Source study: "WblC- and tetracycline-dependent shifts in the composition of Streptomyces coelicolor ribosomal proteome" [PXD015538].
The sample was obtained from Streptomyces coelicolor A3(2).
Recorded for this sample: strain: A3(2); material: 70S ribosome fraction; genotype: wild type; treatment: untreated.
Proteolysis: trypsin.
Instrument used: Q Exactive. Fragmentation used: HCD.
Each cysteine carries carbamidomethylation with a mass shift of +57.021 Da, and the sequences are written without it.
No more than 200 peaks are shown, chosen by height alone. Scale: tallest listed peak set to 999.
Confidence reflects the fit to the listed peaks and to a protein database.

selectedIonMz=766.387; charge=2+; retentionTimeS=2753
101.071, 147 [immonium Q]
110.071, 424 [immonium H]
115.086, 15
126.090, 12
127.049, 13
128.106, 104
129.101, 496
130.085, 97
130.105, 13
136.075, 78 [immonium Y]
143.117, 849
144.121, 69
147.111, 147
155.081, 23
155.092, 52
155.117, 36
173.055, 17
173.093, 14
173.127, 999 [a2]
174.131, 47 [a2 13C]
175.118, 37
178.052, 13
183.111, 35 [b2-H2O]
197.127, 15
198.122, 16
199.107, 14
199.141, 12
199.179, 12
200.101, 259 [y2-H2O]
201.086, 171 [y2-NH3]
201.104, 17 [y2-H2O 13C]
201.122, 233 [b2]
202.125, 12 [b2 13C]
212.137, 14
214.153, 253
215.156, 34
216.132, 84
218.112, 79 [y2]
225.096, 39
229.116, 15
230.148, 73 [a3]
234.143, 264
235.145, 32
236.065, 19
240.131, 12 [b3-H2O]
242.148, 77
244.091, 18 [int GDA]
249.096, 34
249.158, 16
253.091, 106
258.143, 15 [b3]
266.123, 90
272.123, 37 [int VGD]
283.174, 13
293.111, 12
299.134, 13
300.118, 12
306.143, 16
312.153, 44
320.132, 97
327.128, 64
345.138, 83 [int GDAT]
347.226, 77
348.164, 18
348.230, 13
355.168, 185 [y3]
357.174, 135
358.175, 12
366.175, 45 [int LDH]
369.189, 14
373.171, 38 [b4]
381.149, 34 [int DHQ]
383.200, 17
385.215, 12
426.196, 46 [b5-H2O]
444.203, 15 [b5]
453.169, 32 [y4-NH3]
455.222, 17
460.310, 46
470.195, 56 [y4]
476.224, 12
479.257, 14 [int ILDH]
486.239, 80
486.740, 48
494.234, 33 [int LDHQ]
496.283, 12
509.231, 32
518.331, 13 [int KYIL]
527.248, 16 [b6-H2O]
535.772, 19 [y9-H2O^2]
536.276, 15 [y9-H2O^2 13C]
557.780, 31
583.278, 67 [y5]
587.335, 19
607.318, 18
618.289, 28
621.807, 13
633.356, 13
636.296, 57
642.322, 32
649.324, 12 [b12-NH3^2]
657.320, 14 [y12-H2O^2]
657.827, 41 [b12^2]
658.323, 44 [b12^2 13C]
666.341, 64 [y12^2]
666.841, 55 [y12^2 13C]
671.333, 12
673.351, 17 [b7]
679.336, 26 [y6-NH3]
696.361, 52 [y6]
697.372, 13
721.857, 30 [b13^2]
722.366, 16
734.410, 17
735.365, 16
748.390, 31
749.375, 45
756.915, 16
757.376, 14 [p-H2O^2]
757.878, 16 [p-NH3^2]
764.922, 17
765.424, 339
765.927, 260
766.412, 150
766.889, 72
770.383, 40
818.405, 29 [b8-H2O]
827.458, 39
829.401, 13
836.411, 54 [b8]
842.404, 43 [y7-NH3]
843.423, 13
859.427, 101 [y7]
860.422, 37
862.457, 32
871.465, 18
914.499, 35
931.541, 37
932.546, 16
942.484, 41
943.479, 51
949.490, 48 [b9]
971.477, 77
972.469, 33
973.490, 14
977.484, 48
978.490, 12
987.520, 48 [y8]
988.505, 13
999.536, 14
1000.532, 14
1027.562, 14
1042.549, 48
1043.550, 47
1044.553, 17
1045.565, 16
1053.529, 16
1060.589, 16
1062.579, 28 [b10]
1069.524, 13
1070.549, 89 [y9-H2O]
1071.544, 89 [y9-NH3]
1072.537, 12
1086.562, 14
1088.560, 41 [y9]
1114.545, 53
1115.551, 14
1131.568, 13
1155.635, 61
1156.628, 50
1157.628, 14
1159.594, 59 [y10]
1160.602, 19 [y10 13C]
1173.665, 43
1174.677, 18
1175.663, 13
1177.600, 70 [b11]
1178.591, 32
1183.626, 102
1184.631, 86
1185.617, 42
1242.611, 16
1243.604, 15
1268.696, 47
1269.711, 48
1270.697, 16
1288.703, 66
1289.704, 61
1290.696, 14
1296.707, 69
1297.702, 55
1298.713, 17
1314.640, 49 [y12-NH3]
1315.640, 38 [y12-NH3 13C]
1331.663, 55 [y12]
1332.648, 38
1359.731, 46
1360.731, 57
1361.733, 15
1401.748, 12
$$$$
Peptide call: TVGDATKYILDHQA
How sure: 99%
Chemical formula: C67H106N18O23
Matched intensity: 39%
Bonds covered: 12 of 13